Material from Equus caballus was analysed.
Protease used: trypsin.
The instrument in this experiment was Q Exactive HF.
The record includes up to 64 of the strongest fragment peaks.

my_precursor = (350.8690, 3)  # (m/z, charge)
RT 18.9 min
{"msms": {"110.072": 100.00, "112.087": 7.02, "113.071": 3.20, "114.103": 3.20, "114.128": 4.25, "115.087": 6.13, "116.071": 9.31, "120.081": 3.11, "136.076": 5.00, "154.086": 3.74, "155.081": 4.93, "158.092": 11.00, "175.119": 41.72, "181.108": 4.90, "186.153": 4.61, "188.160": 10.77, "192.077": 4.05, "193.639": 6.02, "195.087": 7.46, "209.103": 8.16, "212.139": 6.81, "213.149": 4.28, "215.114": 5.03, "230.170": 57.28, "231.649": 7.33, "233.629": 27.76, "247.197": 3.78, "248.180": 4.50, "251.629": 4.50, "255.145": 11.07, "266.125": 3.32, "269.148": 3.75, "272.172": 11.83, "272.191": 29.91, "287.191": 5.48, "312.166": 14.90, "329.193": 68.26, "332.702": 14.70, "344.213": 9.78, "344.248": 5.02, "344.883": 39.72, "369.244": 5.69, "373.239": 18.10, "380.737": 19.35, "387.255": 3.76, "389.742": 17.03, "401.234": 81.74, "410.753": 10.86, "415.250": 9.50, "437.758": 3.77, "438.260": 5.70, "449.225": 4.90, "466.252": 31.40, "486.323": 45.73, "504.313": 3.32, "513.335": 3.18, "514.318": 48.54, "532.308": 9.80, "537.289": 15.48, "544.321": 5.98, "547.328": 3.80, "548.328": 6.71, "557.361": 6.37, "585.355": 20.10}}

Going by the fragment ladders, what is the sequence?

The precursor sits at m/z 350.8690 with charge 3+, so the neutral mass is 1049.585 Da.

y ions, from the C-terminus, starting at water plus a proton (19.018):
y1 175.119: +156.101 = R
y2 272.172: +97.053 = P
y3 329.193: +57.021 = G
y4 466.252: +137.059 = H
y5 537.289: +71.037 = A
The whole peptide (MH+) lies 513.30 above the last y ion, matching tentatively F + H, or Q + R, after taking off the terminal +229.16, order unknown

b series, read from the N-terminus, starting from a proton (1.007):
b1 287.191: +286.184 = G with the terminal +229.16
b2 344.213: +57.022 = G
b3 401.234: +57.021 = G
b4 514.318: +113.084 = L/I
b5 585.355: +71.037 = A

The peptide assignment is [TMT6plex]-GGGIAHGPR, for which the calculated mass is 1049.593 Da. Telling L from I takes more than these masses.

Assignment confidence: 99%
Fragment matches:
ion	m/z
immonium H	110.072
immonium R-NH3	112.087
internal-GP	155.081
y1-NH3	158.092
y1	175.119
internal-AH-CO	181.108
internal-HG	195.087
internal-AH	209.103
cleaved tag	230.170
y4++	233.629
y2-NH3	255.145
internal-AHG	266.125
y5++	269.148
y2	272.172
b1	287.191
y3-NH3	312.166
y3	329.193
b2	344.213
a3	373.239
b3	401.234
y4-NH3	449.225
y4	466.252
a4	486.323
b4	514.318
y5	537.289
a5	557.361
b5	585.355